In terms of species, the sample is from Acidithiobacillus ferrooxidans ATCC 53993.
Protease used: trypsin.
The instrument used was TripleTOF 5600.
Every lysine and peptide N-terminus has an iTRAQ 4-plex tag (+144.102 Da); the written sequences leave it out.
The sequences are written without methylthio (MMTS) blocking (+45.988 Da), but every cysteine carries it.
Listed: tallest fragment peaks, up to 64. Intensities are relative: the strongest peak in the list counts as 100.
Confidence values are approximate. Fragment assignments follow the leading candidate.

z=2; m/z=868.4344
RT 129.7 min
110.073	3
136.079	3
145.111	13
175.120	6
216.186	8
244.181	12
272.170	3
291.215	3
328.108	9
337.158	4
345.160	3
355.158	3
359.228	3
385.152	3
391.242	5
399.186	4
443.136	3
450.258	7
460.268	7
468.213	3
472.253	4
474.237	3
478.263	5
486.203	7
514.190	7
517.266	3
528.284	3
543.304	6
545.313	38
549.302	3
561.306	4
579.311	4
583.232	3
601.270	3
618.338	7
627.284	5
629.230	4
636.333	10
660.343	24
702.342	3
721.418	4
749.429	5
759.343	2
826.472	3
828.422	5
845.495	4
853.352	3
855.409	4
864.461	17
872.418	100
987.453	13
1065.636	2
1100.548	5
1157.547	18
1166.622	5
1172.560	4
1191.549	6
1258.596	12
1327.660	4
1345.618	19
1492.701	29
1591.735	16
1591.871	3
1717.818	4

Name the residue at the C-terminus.
Arginine, symbol R.

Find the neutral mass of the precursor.
1734.854 Da, the result of (m/z minus 1.00728) times 2.

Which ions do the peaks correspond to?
{"175.12": "y(1)", "545.31": "y(4)", "660.34": "y(5)", "872.42": "y(7)", "987.45": "y(8)", "1100.55": "y(9)", "1157.55": "y(10)", "1258.60": "y(11)", "1345.62": "y(12)", "1492.70": "y(13)", "244.18": "b(1)", "391.24": "b(2)", "636.33": "b(5)", "749.43": "b(6)", "864.46": "b(7)", "1191.55": "b(10)", "528.28": "y(4)-17", "855.41": "y(7)-17", "460.27": "b(3)-18", "561.31": "b(4)-18", "618.34": "b(5)-18", "216.19": "a(1)", "443.14": "int. DPDD", "514.19": "int. PDDW"}

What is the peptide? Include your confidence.
- VFSTGIDPDDWIAR [0.99]

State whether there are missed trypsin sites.
No.

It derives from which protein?
YbhB/YbcL family Raf kinase inhibitor-like protein (DN052_12595, A0A2W1KCW1), residues 6 to 19.

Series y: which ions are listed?
y1, y4, y5, y7, y8, y9, y10, y11, y12 and y13.